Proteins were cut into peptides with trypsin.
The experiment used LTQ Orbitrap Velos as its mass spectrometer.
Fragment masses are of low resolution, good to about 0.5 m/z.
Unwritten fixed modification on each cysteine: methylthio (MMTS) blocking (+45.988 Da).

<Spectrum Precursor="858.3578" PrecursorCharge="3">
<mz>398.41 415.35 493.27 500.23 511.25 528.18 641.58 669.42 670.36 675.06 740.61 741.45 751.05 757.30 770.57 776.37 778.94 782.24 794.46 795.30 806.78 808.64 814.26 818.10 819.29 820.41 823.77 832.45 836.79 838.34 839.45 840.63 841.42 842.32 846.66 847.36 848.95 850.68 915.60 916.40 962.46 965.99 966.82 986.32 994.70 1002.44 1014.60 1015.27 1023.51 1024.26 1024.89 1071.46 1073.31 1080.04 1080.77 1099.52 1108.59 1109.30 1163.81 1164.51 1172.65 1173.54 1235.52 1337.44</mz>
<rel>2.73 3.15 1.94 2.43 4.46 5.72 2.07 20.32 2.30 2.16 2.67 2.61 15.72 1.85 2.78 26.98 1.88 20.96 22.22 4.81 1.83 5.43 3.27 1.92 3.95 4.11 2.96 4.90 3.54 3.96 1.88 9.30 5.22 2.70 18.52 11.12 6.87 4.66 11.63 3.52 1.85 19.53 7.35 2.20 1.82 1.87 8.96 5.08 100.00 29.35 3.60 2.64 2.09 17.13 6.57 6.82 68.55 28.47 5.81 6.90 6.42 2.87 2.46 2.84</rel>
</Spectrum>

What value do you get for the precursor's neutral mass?
(m/z − 1.00728) × 3 = 2572.052 Da.

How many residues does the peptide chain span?
The peptide is 21 residues long.

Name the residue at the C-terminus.
Arginine, symbol R.

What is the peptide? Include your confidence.
DNQGIDTEISYPYEEHDDKCR, probability 99%

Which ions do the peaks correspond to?
y6 = 819.29; y10 = 1337.44; y10^2 = 669.42; y11^2 = 751.05; y12^2 = 794.46; y14^2 = 915.60; y15^2 = 965.99; y16^2 = 1023.51; y17^2 = 1080.04; y18^2 = 1108.59; y19^2 = 1172.65; y19^3 = 782.24; b4 = 415.35; b9 = 986.32; y16-18^2 = 1014.60; b5-17 = 511.25; y19-18^3 or y19-17^3 = 776.37

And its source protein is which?
Cathepsin L (BEMITA_LOCUS4250, A0A9P0A2I1), residues 200 to 220; number of other genes with the same peptide: 1.

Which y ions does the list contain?
y6, y10, y11, y12, y14, y15, y16, y17, y18 and y19.

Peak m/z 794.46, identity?
Peak m/z 794.46 -> y12^2: the last 12 residues (SYPYEEHDDKCR), charge 2+.